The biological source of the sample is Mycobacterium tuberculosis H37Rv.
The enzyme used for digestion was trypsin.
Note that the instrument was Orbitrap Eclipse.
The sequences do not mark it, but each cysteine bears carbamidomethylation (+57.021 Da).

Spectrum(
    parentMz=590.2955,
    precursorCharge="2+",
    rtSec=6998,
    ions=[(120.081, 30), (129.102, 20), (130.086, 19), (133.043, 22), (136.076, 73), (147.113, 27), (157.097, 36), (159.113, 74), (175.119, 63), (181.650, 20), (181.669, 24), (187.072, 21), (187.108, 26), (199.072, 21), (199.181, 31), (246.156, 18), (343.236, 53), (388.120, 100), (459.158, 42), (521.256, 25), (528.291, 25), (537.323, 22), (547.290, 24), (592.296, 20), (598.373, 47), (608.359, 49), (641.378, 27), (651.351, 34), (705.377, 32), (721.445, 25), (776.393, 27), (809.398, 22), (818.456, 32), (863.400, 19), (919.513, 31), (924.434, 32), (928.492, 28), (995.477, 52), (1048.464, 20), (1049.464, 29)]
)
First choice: [Gln->pyro-Glu]-QEM[Oxidation]ALAGHPVK (confidence 0.99)
Mods: cyclisation to pyroglutamate on the N-terminus and oxidation on M3
Monoisotopic mass: 1178.5754 Da
Error: +0.9 ppm
Matched intensity: 27%
Backbone bonds with an ion: 6 of 10
Protein match: Putative oxidoreductase SadH (Rv1245c, O50460)
Organism: Mycobacterium tuberculosis
Neutral mass: 1178.576 Da
Residues whose order the peaks leave open: Q1-M3, G7-H8, P9-V10
Ion assignments:
ion	m/z
y1-H2O	129.102
y1-NH3	130.086
y1	147.113
y3	343.236
b3	388.120
b4	459.158
y5	537.323
y6	608.359
y7	721.445